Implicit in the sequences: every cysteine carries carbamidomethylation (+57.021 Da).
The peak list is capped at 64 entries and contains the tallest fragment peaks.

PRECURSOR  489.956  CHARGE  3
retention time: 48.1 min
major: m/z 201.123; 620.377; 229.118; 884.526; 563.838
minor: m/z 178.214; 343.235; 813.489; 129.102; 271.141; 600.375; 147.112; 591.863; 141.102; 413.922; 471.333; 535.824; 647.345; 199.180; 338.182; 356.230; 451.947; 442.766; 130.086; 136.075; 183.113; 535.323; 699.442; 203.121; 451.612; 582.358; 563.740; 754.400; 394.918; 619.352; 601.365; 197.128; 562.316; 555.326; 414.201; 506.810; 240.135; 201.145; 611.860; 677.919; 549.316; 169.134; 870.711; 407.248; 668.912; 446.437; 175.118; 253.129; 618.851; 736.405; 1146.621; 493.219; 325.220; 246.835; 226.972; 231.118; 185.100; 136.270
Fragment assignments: 147.112 y1 +K; 343.235 y3 +PV; 471.333 y4 +K; 600.375 y5 +E; 699.442 y6 +V; 813.489 y7 +N; 407.248 y7^2; 884.526 y8 +A; 442.766 y8^2; 563.838 y9^2 +K[GG]; 620.377 y10^2 +L; 413.922 y10^3; 229.118 b2 +DL; 129.102 y1-H2O; 130.086 y1-NH3; 582.358 y5-H2O; 555.326 y9-NH3^2; 611.860 y10-NH3^2; 201.123 a2; 169.134 internal PV-CO; 197.128 internal PV; 356.230 internal LK[GG]; 414.201 internal ANVE
Best candidate: DLLK[GG]ANVEKPVK
Posterior probability: 99%
PTMs: a diglycine remnant of ubiquitin on K4; Formula: C65H114N18O20; Calculated monoisotopic mass: 1466.8457 Da; From protein: Golgi reassembly-stacking protein 2 (GORASP2, Q9H8Y8); Taxon: Homo sapiens; Neutral mass: 1466.846 Da; Order not fixed by the main ion series: D1-L2, P10-V11

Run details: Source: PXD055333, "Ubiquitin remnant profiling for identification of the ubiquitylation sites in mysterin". Sample species: Homo sapiens. Protein cleavage by trypsin. Run on Orbitrap Fusion Lumos, fragmented with HCD.